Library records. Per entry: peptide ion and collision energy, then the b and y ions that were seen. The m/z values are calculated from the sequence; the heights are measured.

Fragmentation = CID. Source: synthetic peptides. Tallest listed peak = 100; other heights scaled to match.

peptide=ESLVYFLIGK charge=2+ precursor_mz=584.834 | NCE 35
1039.619, Intensität 1 <y9>
1022.556, Intensität 1 <b9>
965.534, Intensität 3 <b8>
952.587, Intensität 5 <y8>
852.450, Intensität 2 <b7>
839.503, Intensität 14 <y7>
740.434, Intensität 100 <y6>
592.298, Intensität 1 <b5>
577.371, Intensität 39 <y5>
520.313, Intensität 1 <y9++>
476.797, Intensität 3 <y8++>
430.302, Intensität 16 <y4>
429.234, Intensität 6 <b4>
420.255, Intensität 1 <y7++>
370.721, Intensität 1 <y6++>
330.166, Intensität 3 <b3>
317.218, Intensität 9 <y3>
217.082, Intensität 1 <b2>
204.134, Intensität 8 <y2>

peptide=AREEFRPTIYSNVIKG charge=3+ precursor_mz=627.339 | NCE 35
1563.791, Intensität 1 <b13>
1464.723, Intensität 1 <b12>
1247.711, Intensität 1 <y11>
1100.585, Intensität 1 <b9>
1091.609, Intensität 1 <y10>
994.557, Intensität 4 <y9>
987.501, Intensität 1 <b8>
893.509, Intensität 3 <y8>
886.453, Intensität 1 <b7>
838.941, Intensität 100 <b14++>
826.936, Intensität 1 <y14++>
789.400, Intensität 1 <b6>
782.399, Intensität 52 <b13++>
780.425, Intensität 1 <y7>
762.414, Intensität 1 <y13++>
732.865, Intensität 14 <b12++>
697.893, Intensität 8 <y12++>
675.844, Intensität 1 <b11++>
633.299, Intensität 1 <b5>
632.328, Intensität 1 <b10++>
617.362, Intensität 1 <y6>
550.796, Intensität 2 <b9++>
546.308, Intensität 1 <y10++>
530.330, Intensität 1 <y5>
494.254, Intensität 1 <b8++>
486.231, Intensität 5 <b4>
447.258, Intensität 1 <y8++>
416.287, Intensität 1 <y4>
395.204, Intensität 2 <b6++>
357.188, Intensität 1 <b3>
317.218, Intensität 5 <y3>
317.153, Intensität 5 <b5++>
309.184, Intensität 1 <y6++>
228.146, Intensität 1 <b2>
204.134, Intensität 3 <y2>

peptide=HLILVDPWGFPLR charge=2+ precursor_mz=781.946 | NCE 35
1425.825, Intensität 3 <y12>
1388.772, Intensität 2 <b12>
1312.741, Intensität 62 <y11>
1275.688, Intensität 1 <b11>
1199.657, Intensität 43 <y10>
1178.636, Intensität 9 <b10>
1086.573, Intensität 29 <y9>
1031.567, Intensität 2 <b9>
987.505, Intensität 43 <y8>
974.546, Intensität 3 <b8>
872.478, Intensität 100 <y7>
788.466, Intensität 1 <b7>
775.425, Intensität 2 <y6>
713.416, Intensität 1 <y12++>
691.414, Intensität 60 <b6>
638.348, Intensität 2 <b11++>
589.346, Intensität 4 <y5>
576.387, Intensität 26 <b5>
543.790, Intensität 1 <y9++>
532.324, Intensität 3 <y4>
516.287, Intensität 1 <b9++>
494.256, Intensität 2 <y8++>
477.318, Intensität 16 <b4>
436.742, Intensität 1 <y7++>
388.216, Intensität 1 <y6++>
385.256, Intensität 8 <y3>
364.234, Intensität 15 <b3>
346.211, Intensität 19 <b6++>
288.203, Intensität 1 <y2>
251.150, Intensität 21 <b2>

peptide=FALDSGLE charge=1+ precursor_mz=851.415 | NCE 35
704.361, Intensität 100 <b7>
704.346, Intensität 100 <y7>
633.309, Intensität 16 <y6>
591.277, Intensität 22 <b6>
534.256, Intensität 10 <b5>
520.225, Intensität 8 <y5>
447.224, Intensität 10 <b4>
405.198, Intensität 7 <y4>
332.197, Intensität 2 <b3>
318.166, Intensität 1 <y3>
261.145, Intensität 1 <y2>